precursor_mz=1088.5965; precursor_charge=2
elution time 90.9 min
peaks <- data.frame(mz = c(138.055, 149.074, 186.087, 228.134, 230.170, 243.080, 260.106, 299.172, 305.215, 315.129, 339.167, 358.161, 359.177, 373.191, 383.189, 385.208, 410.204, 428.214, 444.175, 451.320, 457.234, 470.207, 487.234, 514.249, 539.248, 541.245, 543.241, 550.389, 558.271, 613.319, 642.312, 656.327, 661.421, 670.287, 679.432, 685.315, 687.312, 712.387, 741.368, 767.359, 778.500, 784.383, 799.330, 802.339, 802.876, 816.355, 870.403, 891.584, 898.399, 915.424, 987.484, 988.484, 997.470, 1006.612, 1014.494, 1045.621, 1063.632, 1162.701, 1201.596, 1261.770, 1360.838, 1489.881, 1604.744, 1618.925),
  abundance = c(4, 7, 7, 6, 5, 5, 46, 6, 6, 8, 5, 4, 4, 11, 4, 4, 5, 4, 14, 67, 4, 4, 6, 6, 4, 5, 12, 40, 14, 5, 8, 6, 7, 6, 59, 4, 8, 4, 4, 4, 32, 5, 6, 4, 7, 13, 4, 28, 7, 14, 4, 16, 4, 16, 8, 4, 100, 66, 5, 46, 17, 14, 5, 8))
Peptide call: MQINAEEVVVGDLVEVK[+304.2071]
Confidence: 99%
Other contenders: none found
Modifications: a TMTpro tag on K17
Formula: C89[13C]7H163N21[15N]2O31S
Precursor error: +0.1 ppm
Intensity explained: 83%
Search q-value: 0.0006
Protein's organism: Rattus norvegicus
Fragment matches: 451.32 (y1), 550.39 (y2), 679.43 (y3), 778.50 (y4), 891.58 (y5), 1006.61 (y6), 1063.63 (y7), 1162.70 (y8), 1261.77 (y9), 1360.84 (y10), 1489.88 (y11), 1618.93 (y12), 260.11 (b2), 373.19 (b3), 487.23 (b4), 558.27 (b5), 687.31 (b6), 816.36 (b7), 915.42 (b8), 1014.49 (b9), 661.42 (y3-H2O), 1045.62 (y7-H2O), 243.08 (b2-NH3), 470.21 (b4-NH3), 541.25 (b5-NH3), 670.29 (b6-NH3), 799.33 (b7-NH3), 898.40 (b8-NH3), 997.47 (b9-NH3), 186.09 (int NA), 228.13 (int IN), 299.17 (int INA), 315.13 (int NAE), 358.16 (int EEV), 385.21 (int VGDL), 428.21 (int INAE), 444.18 (int NAEE), 305.22 (tag ion)

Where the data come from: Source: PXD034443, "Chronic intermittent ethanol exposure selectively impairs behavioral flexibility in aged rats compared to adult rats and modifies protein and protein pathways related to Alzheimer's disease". Species: Rattus norvegicus. Sample conditions: material: hippocampus; time: young adult (8 weeks old at start); tmt mix: ethanol gavage and water gavage rats; fraction: 13. Proteins were cut into peptides with trypsin. The instrument used was Q Exactive HF.